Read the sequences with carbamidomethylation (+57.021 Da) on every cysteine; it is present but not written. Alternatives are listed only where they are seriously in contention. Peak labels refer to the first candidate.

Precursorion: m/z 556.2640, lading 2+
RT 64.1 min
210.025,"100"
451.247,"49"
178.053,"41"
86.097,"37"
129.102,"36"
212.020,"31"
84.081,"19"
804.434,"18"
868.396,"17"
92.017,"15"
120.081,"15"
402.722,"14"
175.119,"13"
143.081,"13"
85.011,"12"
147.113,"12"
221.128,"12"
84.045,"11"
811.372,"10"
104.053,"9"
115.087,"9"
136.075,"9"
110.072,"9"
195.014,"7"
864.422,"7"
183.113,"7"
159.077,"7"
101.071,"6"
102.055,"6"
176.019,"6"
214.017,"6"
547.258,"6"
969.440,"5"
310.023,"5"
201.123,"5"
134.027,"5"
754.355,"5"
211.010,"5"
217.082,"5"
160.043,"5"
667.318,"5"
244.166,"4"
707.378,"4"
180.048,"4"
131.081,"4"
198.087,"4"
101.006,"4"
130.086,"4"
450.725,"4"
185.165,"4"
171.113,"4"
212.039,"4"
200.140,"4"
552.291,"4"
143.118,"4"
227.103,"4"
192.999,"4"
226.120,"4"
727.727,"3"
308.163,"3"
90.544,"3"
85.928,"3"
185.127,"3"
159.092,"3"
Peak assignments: 868.396 (y8), 120.081 (imm(F)), 175.119 (y1), 143.081 (b2), 811.372 (y7), 104.053 (imm(M)), 115.087 (a2), 547.258 (precursor-H2O²⁺), 969.440 (y9), 754.355 (y6), 667.318 (y5), 552.291 (y4), 226.120 (b3-H2O)
ID: AATGGSDVMFR
How sure: 99%
Formula: C46H74N14O16S
Calculated monoisotopic mass: 1110.5128 Da
Mass error: +0.6 ppm
Intensity explained: 16%
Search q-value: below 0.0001
Order not shown by the fragments: V8-F10

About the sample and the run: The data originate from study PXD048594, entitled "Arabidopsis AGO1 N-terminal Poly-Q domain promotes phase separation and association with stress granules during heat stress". The sample was obtained from Arabidopsis thaliana. Proteolysis: trypsin. Acquisition instrument: Q Exactive Plus.